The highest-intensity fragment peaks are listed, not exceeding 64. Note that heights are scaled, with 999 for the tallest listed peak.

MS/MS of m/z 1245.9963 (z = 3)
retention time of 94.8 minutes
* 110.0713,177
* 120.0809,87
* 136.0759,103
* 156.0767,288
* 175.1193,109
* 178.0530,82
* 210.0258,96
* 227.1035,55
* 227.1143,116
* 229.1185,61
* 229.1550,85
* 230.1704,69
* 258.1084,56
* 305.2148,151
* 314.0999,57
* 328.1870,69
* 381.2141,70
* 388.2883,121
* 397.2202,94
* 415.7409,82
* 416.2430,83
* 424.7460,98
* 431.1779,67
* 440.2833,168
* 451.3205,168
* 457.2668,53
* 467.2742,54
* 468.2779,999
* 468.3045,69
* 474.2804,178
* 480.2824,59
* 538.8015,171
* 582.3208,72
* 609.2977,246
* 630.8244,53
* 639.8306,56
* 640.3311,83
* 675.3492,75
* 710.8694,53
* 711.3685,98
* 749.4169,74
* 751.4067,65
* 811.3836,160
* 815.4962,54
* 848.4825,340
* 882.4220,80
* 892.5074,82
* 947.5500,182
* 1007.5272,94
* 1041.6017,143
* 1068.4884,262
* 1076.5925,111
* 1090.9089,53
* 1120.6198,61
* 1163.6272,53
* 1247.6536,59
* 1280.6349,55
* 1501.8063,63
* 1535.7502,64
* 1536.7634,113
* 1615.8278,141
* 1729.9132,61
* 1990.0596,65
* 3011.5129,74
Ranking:
1. (tmtpro)-YPPSVVESDAADIVFLIDSSDAVK(tmtpro)PDGIAH 90%
Mods: a TMTpro tag on the N-terminus and a TMTpro tag on K24; Calculated mass: 3734.9540 Da; Bonds covered: 13 of 29; From protein: Collagen alpha-3(VI) chain (Col6a3, E9PWQ3); Organism: Mus musculus; Precursor neutral mass: 3734.967 Da
Peak annotations:
y1	156.0767
y2	227.1143
y4	397.2202
y6	609.2977
y7	1041.6017
y13	1615.8278
b1	468.2779
b4	749.4169
b5	848.4825
b6	947.5500
b7	1076.5925
b8	1163.6272
b12	1535.7502
b14-18	1729.9132
b16-18	1990.0596
a1	440.2833
VE internal	229.1185
DAA internal	258.1084
VVE internal	328.1870
PPSV internal	381.2141
VESD internal	431.1779
PPSVV internal	480.2824
imm(H)	110.0713
imm(F)	120.0809
imm(Y)	136.0759
tag ion	305.2148
b12 M+1	1536.7634

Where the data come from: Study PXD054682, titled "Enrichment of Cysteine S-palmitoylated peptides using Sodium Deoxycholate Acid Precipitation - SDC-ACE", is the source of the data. Species in the dataset: Acyrthosiphon pisum and Mus musculus. Sample details: material: tissue membrane protein fraction (pooled TMT mix of six tissues); tmt channels: kidney, heart, brain, liver, brown adipose tissue, white adipose tissue (2 replicates each), tissue mixture; extract: SDC-ACE enriched de-palmitoylated peptides; method: TMTpro labelling, high pH RP fractionation, Orbitrap Exploris 480, HCD; fraction: high pH fraction 05. Enzymatic digestion was performed using trypsin. Fragmentation was carried out by HCD.